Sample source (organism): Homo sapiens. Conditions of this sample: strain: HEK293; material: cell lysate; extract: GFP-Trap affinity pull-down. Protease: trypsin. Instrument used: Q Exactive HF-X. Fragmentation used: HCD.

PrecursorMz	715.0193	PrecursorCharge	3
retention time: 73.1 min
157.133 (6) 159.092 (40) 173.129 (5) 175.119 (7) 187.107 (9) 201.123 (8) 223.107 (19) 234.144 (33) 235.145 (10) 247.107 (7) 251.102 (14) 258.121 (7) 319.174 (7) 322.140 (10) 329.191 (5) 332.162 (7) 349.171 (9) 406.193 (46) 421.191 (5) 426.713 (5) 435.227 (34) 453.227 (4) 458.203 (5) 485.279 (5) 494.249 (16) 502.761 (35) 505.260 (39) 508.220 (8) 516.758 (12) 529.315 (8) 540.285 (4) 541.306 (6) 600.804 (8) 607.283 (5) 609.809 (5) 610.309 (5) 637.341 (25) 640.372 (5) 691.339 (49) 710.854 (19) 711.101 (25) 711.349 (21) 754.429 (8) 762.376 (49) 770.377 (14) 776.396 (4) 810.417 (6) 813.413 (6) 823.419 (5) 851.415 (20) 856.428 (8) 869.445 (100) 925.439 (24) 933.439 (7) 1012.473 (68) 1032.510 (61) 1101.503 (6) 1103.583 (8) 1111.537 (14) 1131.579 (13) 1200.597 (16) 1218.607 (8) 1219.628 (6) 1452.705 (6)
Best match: VGLRDVNDYVSYAWVGDSK
Posterior probability: 99%
Also possible: none found
Mods: none
Molecular formula: C96H143N25O31
Error: -1.0 ppm
Intensity explained: 69%
Backbone bonds with an ion: 12 of 18
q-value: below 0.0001
Protein's organism: Homo sapiens
Neutral mass: 2142.036 Da
Residues whose order the peaks leave open: V1-D5, N7-D8, S18-K19
Marked peaks: 234.144 y2; 349.171 y3; 406.193 y4; 505.260 y5; 691.339 y6; 762.376 y7; 925.439 y8; 1012.473 y9; 1111.537 y10; 541.306 b5; 640.372 b6; 869.445 b8; 435.227 b8++; 1032.510 b9; 516.758 b9++; 1131.579 b10; 1218.607 b11; 609.809 b11++; 1452.705 b13; 426.713 b8-NH3++; 1200.597 b11-H2O; 600.804 b11-H2O++; 1103.583 a10; 187.107 int VS; 223.107 int SY-CO; 251.102 int SY; 258.121 int AW; 322.140 int SYA; 458.203 int WVGD; 508.220 int SYAW; 159.092 imm. W; 610.309 b11++ 13C